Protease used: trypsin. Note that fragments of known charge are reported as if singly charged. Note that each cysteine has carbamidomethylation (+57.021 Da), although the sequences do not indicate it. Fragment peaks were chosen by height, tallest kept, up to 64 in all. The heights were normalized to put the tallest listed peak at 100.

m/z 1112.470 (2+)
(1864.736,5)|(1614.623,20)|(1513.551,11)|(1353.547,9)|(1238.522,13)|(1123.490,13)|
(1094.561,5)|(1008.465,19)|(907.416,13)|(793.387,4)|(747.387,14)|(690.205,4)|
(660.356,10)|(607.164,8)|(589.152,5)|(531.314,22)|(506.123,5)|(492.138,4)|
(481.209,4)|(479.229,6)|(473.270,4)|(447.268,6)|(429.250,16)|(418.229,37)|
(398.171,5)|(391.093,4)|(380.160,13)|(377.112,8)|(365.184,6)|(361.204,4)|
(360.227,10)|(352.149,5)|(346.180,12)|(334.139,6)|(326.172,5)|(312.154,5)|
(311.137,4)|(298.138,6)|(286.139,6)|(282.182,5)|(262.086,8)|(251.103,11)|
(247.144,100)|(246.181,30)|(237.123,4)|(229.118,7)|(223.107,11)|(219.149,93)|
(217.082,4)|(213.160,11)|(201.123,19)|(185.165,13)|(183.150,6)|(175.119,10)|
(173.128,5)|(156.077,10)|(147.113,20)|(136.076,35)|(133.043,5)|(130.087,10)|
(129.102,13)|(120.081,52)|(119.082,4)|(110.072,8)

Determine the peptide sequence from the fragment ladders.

Precursor m/z 1112.470 at 2+ works out to 2222.925 Da neutral mass.

Stepping through the y ions from the C-terminus, beginning from water plus a proton (19.018):
y1 147.113: +128.095 = K
y2 246.181: +99.068 = V
y3 361.204: +115.023 = D
y4 418.229: +57.025 = G
y5 531.314: +113.085 = L/I
y6 660.356: +129.042 = E
y7 747.387: +87.031 = S
y8 907.416: +160.029 = C(+57.02)
y9 1008.465: +101.049 = T
y10 1123.490: +115.025 = D
y11 1238.522: +115.032 = D
y12 1353.547: +115.025 = D
y14 1614.623: +261.076 = tentatively C(+57.02) + T, or M(+15.99) + N, order unknown
y16 1864.736: +250.113 = tentatively S + Y, order unknown
Taking the last y ion from MH+ leaves 359.20 = a gap (residues unknown)

Reading the b ions from the N-terminus, with a proton (1.007) as the start:
b2 247.144: +246.137 = tentatively F + V, order unknown
b3 360.227: +113.083 = L/I

These steps get as far as [246.137 Da]L[250.113 Da][261.076 Da]DDDTCSELGDVK, leaving the gaps open. I and L are not distinguished.

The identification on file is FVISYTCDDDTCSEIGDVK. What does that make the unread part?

246.137 = FV (calculated 246.137)
250.113 = SY (calculated 250.095)
261.076 = TC(+57.02) (calculated 261.078)
Whole peptide: calculated 2222.935 Da, measured 2222.925.

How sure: high
Peak annotations:
  247.14 b2
  219.15 a2
  120.08 immonium F
  418.23 y4
  136.08 immonium Y
  246.18 y2
  531.31 y5
  147.11 y1
  1614.62 y14
  1008.47 y9
  201.12 internal IS
  429.25 b4-18
  747.39 y7
  185.17 internal VI-28
  129.10 y1-18
  907.42 y8
  1238.52 y11
  1123.49 y10
  223.11 internal SY-28
  213.16 internal VI
  251.10 internal SY
  360.23 b3
  660.36 y6
  130.09 y1-17
  1353.55 y12
  262.09 internal TC
  377.11 internal TCD
  334.14 internal SYT-18
  286.14 internal IGD
  352.15 internal SYT
  133.04 immonium C(cam)
  173.13 internal IS-28
  1864.74 y16
  361.20 y3
  391.09 internal CDD
  492.14 internal TCDD
  217.08 internal DT